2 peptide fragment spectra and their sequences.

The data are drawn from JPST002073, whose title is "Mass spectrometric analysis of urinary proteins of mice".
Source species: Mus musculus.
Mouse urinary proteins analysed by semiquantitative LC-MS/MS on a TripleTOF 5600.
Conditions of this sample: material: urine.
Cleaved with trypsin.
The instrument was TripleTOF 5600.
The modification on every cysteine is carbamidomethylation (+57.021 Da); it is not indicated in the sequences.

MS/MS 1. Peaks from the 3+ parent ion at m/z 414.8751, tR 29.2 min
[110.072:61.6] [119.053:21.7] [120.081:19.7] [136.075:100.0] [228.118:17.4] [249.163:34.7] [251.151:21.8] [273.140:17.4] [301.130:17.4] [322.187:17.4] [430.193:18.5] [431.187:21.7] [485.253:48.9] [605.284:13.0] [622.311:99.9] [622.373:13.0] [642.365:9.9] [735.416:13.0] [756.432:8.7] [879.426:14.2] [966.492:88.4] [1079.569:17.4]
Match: YISGSIHYFR, probability 0.90
Order not shown by the fragments: S3-I6, F9-R10
Interpreted peaks: 322.187 -> y2, 485.253 -> y3, 622.311 -> y4, 966.492 -> y8, 1079.569 -> y9, 605.284 -> y4-NH3, 249.163 -> a2, 251.151 -> int IH, 301.130 -> int HY, 110.072 -> immonium H, 120.081 -> immonium F, 136.075 -> immonium Y

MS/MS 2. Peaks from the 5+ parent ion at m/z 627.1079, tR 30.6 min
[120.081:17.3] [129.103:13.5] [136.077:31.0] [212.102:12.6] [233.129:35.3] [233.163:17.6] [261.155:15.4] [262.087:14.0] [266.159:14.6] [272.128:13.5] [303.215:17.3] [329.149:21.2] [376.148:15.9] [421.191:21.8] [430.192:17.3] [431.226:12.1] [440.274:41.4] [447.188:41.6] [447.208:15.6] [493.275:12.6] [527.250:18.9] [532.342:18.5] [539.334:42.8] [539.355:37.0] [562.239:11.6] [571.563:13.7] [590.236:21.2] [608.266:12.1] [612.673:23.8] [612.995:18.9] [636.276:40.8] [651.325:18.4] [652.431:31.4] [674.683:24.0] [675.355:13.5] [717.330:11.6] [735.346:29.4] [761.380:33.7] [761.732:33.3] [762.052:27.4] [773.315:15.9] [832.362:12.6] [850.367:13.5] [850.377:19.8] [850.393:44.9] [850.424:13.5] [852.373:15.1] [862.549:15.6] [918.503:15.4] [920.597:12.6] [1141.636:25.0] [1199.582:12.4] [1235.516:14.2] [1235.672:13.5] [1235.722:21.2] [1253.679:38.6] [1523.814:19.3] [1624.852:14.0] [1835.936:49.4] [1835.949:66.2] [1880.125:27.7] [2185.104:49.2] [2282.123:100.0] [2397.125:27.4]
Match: FLCTGGVDPYADPNTCKGDSGGPLIVHKR, probability 0.99
Order not shown by the fragments: F1-L2, T4-G6, A11-D12, P13-N14, C16-K17, G18-G22, P23-L24, K28-R29
Interpreted peaks: 303.215 -> y2, 440.274 -> y3, 539.334 -> y4, 652.431 -> y5, 862.549 -> y7, 1235.672 -> y12, 1523.814 -> y14, 1624.852 -> y15, 1835.949 -> y17, 674.683 -> y19 3+, 2185.104 -> y20, 2282.123 -> y21, 761.380 -> y21 3+, 2397.125 -> y22, 261.155 -> b2, 421.191 -> b3, 636.276 -> b6, 735.346 -> b7, 850.377 -> b8, 717.330 -> b7-H2O, 832.362 -> b8-H2O, 233.163 -> a2, 212.102 -> int PN, 266.159 -> int HK, 376.148 -> int DPY, 447.188 -> int DPYA, 120.081 -> immonium F, 136.077 -> immonium Y